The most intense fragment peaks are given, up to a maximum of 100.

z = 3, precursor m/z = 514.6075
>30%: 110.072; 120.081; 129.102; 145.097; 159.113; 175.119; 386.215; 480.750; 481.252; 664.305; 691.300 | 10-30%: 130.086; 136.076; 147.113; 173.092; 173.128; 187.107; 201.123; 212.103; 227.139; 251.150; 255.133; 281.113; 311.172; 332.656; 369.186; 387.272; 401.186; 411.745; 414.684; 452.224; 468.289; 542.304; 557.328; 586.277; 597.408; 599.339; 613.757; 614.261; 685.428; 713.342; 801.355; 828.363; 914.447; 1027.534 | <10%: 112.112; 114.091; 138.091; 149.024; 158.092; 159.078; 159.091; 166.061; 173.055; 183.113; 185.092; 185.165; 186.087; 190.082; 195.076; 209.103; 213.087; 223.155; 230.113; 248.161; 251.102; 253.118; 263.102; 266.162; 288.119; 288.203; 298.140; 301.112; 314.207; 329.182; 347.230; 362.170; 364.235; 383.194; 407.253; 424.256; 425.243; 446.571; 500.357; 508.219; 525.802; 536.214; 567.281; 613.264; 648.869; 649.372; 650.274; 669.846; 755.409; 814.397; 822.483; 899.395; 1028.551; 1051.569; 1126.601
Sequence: SVQTVILHPDYNR
Estimated probability: 99%
Runners-up: none
Modified residues: none | Molecular formula: C68H108N20O21 | Monoisotopic mass: 1540.7998 Da | Matched intensity: 31% | Backbone bonds with an ion: 8 of 12 | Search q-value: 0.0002 | Protein match: Phenoloxidase-activating factor 2 (Sph242, Q95RS6) | Location: 239-251 | Species: Drosophila melanogaster | Observed mass: 1540.801 Da | Order not shown by the fragments: S1-V2, Q3-T4, P9-D10, Y11-N12
Explained peaks: Imm-H (110.072); Imm-Y (136.076); y1-NH3 (158.092); a2 (159.113); y1 (175.119); b2 (187.107); b3-NH3 (298.140); int VQT-H2O (311.172); int TVI (314.207); int VQT (329.182); y5 2+ (332.656); int ILH (364.235); y6 2+ (401.186); y3 (452.224); y5 (664.305); y11-NH3 2+ (669.846); y7 (914.447); y8 (1027.534); y9 (1126.601)

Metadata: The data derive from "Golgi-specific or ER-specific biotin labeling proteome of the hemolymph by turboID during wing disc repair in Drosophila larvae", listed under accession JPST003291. Sample from Drosophila melanogaster. Sample details: material: larval hemolymph; genotype: fat body Mgat2-V5-TurboID (Golgi-targeted); treatment: wing disc ablation. Digestion of the proteins employed trypsin. Fragmentation: HCD; instrument: Q Exactive.